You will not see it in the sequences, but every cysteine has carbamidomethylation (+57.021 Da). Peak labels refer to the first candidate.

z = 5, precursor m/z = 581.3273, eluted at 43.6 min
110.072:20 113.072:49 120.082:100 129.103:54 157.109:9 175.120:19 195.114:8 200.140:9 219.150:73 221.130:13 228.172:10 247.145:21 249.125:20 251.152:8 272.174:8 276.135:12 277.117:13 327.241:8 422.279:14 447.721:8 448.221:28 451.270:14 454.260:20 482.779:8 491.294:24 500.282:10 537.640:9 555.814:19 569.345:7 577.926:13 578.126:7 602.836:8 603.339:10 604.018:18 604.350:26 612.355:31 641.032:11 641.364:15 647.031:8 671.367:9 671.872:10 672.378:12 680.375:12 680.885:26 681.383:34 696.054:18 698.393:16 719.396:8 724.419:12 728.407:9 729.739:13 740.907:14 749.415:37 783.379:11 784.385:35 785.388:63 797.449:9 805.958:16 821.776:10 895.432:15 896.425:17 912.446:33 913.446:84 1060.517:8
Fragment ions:
* 175.120 = y(1)
* 272.174 = y(2)
* 724.419 = y(6)
* 491.294 = y(8)^2
* 555.814 = y(9)^2
* 612.355 = y(10)^2
* 680.885 = y(11)^2
* 454.260 = y(11)^3
* 749.415 = y(12)^2
* 805.958 = y(13)^2
* 537.640 = y(13)^3
* 604.018 = y(15)^3
* 647.031 = y(16)^3
* 696.054 = y(17)^3
* 729.739 = y(18)^3
* 821.776 = y(20)^3
* 157.109 = y(1)-18
* 482.779 = y(8)-17^2
* 672.378 = y(11)-17^2
* 740.907 = y(12)-17^2
* 797.449 = y(13)-17^2
* 195.114 = b(2)-18
* 422.279 = b(4)-18
* 569.345 = b(5)-18
* 698.393 = b(6)-18
* 200.140 = internal AK
* 219.150 = internal VF-28
* 221.130 = internal TF-28
* 228.172 = internal VK
* 247.145 = internal VF
* 249.125 = internal TF
* 251.152 = internal IH
* 327.241 = internal VKV
* 500.282 = internal LETR
* 110.072 = imm H
* 120.082 = imm F
* 604.350 = y(15)^3 13C
* 681.383 = y(11)^2 13C
Assignment: (ac)-AVKVFETFEAKIHHLETRPAQRPR [99%]
PTMs: acetylation on the N-terminus
Molecular formula: C131H208N40O35
Calculated monoisotopic mass: 2901.5726 Da
Precursor mass error: +9.5 ppm
Intensity explained: 57%
Bonds covered: 14 of 23
Species: Homo sapiens
Neutral mass: 2901.600 Da
Order not fixed by the main ion series: A1-V4, F5-E6, A10-K11, T17-R18, P19-R22

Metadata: organism=Homo sapiens. Digestion: trypsin. Fragmented by HCD.